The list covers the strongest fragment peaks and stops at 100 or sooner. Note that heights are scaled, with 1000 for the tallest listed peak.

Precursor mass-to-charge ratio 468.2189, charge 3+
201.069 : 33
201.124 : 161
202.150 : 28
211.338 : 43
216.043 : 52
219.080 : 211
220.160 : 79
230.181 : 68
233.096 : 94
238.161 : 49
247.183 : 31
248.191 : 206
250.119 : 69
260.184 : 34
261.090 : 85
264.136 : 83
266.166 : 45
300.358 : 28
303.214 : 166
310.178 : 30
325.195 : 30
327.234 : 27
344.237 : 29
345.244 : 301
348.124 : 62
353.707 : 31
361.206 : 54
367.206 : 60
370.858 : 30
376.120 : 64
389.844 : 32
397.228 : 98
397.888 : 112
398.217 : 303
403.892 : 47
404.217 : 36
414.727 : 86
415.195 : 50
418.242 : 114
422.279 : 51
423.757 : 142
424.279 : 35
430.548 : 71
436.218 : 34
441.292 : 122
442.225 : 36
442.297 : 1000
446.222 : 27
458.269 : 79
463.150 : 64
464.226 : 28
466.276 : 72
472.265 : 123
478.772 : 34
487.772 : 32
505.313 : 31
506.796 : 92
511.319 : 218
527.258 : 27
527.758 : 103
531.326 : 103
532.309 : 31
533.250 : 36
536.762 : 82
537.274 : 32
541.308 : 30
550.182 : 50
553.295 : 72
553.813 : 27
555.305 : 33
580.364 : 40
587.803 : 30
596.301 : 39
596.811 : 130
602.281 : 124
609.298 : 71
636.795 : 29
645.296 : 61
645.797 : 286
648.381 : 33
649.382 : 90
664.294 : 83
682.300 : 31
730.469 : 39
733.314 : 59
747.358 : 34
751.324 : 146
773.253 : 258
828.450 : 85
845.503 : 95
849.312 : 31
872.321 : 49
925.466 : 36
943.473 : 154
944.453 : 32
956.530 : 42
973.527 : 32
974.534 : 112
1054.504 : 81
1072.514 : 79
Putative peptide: REEY(ph)DVLDKR (90%)
Mods: phosphorylation on Y4 | Molecular formula: C56H92N17O23P | Theoretical neutral mass: 1401.6290 Da | Matched intensity: 10% | Backbone bonds with an ion: 5 of 9 | Species: Homo sapiens | Measured neutral mass: 1401.635 Da
Peaks accounted for: 216.043 -> imm. Y(ph), 266.166 -> y4++, 303.214 -> y2, 415.195 -> b3, 418.242 -> y3, 531.326 -> y4, 773.253 -> b5, 872.321 -> b6

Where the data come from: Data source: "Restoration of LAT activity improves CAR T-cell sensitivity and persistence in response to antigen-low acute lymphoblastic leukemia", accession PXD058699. In terms of species, the sample is from Homo sapiens. Sample details: strain: Jurkat (CD22BBz CAR clone) co-incubated with NALM6; material: cells; time: 15 min co-incubation; extract: phosphopeptides (TiO2 and Fe-NTA enrichment); fraction: high pH fraction 6. Protease used: trypsin. How were the spectra acquired? On Q Exactive HF-X, using HCD.